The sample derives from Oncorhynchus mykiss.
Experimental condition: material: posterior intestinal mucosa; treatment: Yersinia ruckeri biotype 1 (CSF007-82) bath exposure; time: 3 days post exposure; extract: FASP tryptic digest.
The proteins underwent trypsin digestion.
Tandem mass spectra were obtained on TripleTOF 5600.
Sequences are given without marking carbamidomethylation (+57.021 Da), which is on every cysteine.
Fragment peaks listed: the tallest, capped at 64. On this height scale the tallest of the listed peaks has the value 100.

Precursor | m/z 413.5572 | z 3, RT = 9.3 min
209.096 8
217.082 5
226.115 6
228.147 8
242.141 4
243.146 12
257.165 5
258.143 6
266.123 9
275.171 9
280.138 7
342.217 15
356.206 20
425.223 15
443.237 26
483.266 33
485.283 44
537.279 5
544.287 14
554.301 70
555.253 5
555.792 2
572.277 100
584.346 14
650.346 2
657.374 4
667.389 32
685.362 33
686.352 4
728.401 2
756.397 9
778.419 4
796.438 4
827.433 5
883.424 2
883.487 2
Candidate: RAQSELAAHQK - confident, 99%
Monoisotopic mass: 1237.6527 Da
Precursor mass error: -2.4 ppm
Matched intensity: 78%
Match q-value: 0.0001
Precursor neutral mass: 1237.650 Da
Fragment ions: 572.277 (b5+), 554.301 (y5+), 483.266 (y4+), 685.362 (b6+), 667.389 (y6+), 443.237 (b4+), 356.206 (b3+), 425.223 (b4-H2O+), 544.287 (a5+), 756.397 (b7+), 266.123 (int(HQ)), 275.171 (y2+), 228.147 (b2+), 280.138 (int(AAH)), 258.143 (y2-NH3+), 827.433 (b8+), 217.082 (int(SE)), 537.279 (y5-NH3+), 555.253 (b5-NH3+), 796.438 (y7+), 242.141 (y4++), 778.419 (y7-H2O+), 728.401 (a7+)